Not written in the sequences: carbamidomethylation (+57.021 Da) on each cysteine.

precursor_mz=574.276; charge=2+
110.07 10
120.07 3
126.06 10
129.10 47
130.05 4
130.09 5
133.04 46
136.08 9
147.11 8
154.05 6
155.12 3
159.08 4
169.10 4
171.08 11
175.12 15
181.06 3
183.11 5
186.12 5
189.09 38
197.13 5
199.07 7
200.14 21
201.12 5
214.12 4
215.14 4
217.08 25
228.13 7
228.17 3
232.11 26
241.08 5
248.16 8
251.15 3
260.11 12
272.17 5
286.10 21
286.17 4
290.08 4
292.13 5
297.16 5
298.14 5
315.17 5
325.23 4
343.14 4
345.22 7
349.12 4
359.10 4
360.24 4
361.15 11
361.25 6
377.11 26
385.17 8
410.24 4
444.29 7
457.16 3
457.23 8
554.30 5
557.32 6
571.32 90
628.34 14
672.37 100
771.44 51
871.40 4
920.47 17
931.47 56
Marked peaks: 672.37: y6 | 571.32: y5 | 931.47: y8 | 771.44: y7 | 133.04: imm(C(cam)) | 189.09: a2 | 377.11: b3 | 232.11: CV-CO internal | 217.08: b2 | 175.12: y1 | 260.11: CV internal | 361.15: CVT internal | 345.22: y3 | 199.07: b2-H2O | 201.12: VT internal | 554.30: y5-NH3 | 183.11: VT-H2O internal | 298.14: PEA internal | 349.12: a3 | 286.17: y5++ | 359.10: b3-H2O | 290.08: EC internal | 343.14: CVT-H2O internal
Proposed peptide: SECVTPEAVR 99%
Modified residues: only the fixed ones; Cleavages seen: 6 of 9; Observed mass: 1146.537 Da

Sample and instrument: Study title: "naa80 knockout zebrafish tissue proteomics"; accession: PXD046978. The sample was obtained from Danio rerio. Sample details: material: gut; genotype: wild type. The protease here was trypsin. MS/MS on Orbitrap Exploris 480, fragmentation by HCD.